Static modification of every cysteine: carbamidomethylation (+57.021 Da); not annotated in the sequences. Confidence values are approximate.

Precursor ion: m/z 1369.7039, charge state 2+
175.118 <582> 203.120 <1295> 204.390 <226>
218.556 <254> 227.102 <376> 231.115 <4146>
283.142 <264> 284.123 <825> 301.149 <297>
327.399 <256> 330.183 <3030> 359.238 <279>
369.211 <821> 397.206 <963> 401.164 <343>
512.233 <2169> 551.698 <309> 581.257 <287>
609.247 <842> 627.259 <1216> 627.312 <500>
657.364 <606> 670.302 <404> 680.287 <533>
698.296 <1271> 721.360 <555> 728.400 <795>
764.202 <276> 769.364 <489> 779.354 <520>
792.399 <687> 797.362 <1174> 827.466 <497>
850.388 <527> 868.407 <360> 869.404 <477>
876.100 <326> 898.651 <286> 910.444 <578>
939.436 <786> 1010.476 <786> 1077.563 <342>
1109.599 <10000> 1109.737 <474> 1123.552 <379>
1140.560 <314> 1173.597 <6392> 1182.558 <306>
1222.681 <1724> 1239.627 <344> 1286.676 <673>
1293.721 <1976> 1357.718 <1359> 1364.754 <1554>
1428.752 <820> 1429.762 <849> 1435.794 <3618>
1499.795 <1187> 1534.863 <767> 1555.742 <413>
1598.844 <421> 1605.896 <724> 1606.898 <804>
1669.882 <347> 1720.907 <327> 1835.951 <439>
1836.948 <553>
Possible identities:
* MVVLPEGIDDAVAAAIPNAVAGSAM[Oxidation]ALR (0.90)
Mods: oxidation on M25 | Theoretical neutral mass: 2737.4143 Da | Error: -7.7 ppm | Bond coverage: 13 of 27 | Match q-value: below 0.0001 | Species: Flavobacterium johnsoniae | Neutral mass: 2737.393 Da
Interpreted peaks: 1109.599 is y(12)-64, 1173.597 is y(12), 231.115 is b(2), 1435.794 is y(16)-64, 330.183 is b(3), 512.233 is internal PEGID, 1293.721 is y(14)-64, 1222.681 is y(13)-64, 1364.754 is y(15)-64, 1357.718 is y(14), 203.120 is a(2), 627.259 is internal PEGIDD, 1499.795 is y(16), 397.206 is internal LPEG, 1429.762 is y(15) isotope, 284.123 is internal PEG, 1428.752 is y(15), 1606.898 is y(18)-64 isotope, 728.400 is y(8)-64, 1534.863 is y(17)-64, 1605.896 is y(18)-64, 792.399 is y(8), 1286.676 is y(13), 657.364 is y(7)-64, 175.118 is y(1), 721.360 is y(7), 1836.948 is y(20)-64 isotope, 827.466 is y(9)-64, 1835.951 is y(20)-64, 1598.844 is y(17), 1669.882 is y(18), 1239.627 is b(12), 401.164 is internal GIDD, 1140.560 is b(11), 359.238 is y(3)

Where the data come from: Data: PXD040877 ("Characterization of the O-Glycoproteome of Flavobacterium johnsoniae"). Organism: Flavobacterium johnsoniae UW101. The study characterises the O-glycoproteome of the gliding Bacteroidota bacterium Flavobacterium johnsoniae, identifying glycosylation sites and the major glycan structure. Cells were fractionated into membrane (cell envelope), soluble and culture fluid fractions. Each fraction was separated by SDS-PAGE into 12 bands and analysed. Conditions of this sample: strain: UW101; material: soluble fraction; extract: SDS-PAGE gel bands, trypsin digest. The digestion used trypsin. These spectra were measured on Orbitrap Fusion Lumos.